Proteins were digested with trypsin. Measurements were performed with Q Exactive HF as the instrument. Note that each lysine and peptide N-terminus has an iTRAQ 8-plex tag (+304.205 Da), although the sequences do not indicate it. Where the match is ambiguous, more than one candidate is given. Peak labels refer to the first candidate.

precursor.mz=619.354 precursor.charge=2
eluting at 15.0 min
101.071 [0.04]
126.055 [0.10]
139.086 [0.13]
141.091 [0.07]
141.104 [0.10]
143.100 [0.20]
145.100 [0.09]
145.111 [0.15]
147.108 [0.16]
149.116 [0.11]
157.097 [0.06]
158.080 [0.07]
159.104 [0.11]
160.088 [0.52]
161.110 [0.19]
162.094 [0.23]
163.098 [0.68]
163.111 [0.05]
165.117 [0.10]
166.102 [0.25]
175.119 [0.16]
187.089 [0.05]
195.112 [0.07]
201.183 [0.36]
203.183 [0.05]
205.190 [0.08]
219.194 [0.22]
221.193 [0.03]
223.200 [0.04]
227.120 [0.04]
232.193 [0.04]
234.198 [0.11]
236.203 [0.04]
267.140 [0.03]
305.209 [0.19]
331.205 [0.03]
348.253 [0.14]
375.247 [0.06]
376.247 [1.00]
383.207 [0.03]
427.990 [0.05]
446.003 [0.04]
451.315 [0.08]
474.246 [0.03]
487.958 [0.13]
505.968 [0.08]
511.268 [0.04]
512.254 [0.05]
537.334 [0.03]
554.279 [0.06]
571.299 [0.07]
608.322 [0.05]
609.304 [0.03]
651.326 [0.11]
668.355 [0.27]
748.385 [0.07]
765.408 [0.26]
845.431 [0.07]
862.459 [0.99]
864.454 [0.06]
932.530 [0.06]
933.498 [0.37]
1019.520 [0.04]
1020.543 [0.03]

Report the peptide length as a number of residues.
Residue count: 9.

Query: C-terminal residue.
R, arginine.

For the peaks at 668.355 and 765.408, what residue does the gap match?
The two peaks differ by 97.053; this matches proline (P), residue mass 97.053.

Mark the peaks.
175.119 -> y1+; 474.246 -> y4+; 571.299 -> y5+; 668.355 -> y6+; 765.408 -> y7+; 383.207 -> y7++; 862.459 -> y8+; 376.247 -> b1+; 554.279 -> y5-NH3+; 651.326 -> y6-NH3+; 748.385 -> y7-NH3+; 845.431 -> y8-NH3+; 348.253 -> a1+

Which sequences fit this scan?
APPPPPMAR [very strong, 99%]

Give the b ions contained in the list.
b1.